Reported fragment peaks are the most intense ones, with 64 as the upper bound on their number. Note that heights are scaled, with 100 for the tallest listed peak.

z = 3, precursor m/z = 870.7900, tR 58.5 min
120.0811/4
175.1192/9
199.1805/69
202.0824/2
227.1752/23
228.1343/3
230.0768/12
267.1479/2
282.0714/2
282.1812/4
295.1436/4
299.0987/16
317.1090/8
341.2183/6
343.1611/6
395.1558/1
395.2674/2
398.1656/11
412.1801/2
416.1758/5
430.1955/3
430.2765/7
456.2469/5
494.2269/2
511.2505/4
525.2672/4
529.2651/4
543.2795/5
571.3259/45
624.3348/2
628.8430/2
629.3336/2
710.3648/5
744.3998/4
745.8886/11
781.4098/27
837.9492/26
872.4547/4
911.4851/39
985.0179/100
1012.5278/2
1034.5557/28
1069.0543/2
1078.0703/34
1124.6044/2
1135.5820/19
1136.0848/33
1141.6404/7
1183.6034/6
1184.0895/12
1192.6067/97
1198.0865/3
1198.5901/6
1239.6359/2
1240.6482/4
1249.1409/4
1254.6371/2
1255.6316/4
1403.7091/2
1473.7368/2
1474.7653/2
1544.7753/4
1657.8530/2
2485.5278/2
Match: LINDSVFFLAAYDLRQGQEALAR
Chance of being right: 0.90
Theoretical neutral mass: 2609.3602 Da | Explained intensity: 92% | Bond coverage: 17 of 22 | From protein: Tubulin-specific chaperone C (TBCC, Q15814) | Organism: Homo sapiens | Residues whose order the peaks leave open: L14-R15, G17-E19, A20-A22
Annotated peaks: Imm-F 120.08, y_1 175.12, a_2 199.18, int(ND-CO) 202.08, b_2 227.18, int(IN) 228.13, int(ND) 230.08, int(FF-CO) 267.15, int(FF) 295.14, int(NDS-H2O) 299.10, int(NDS) 317.11, b_3 341.22, int(IND) 343.16, int(NDSV) 416.18, int(INDS) 430.20, y_4 430.28, b_4 456.25, b_5-H2O 525.27, b_5 543.28, y_10(2+) 571.33, b_6-H2O 624.33, y_11(2+) 628.84, y_12(2+) 710.36, y_7 744.40, y_13(2+) 745.89, y_14(2+) 781.41, y_15(2+) 837.95, y_8 872.45, y_16(2+) 911.49, y_17(2+) 985.02, y_18(2+) 1034.56, y_19-H2O(2+) 1069.05, y_19(2+) 1078.07, y_10-NH3 1124.60, y_20(2+) 1135.58, y_20(2+)+i 1136.08, y_10 1141.64, y_21-H2O(2+) 1183.60, y_21-NH3(2+) 1184.09, y_21(2+) 1192.61, y_11-NH3 1239.64, y_22(2+) 1249.14, y_13-NH3 1473.74, y_14-NH3 1544.78, y_15-NH3 1657.85

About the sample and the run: Sample: Homo sapiens. Digestion enzyme: trypsin. Frag. method: HCD.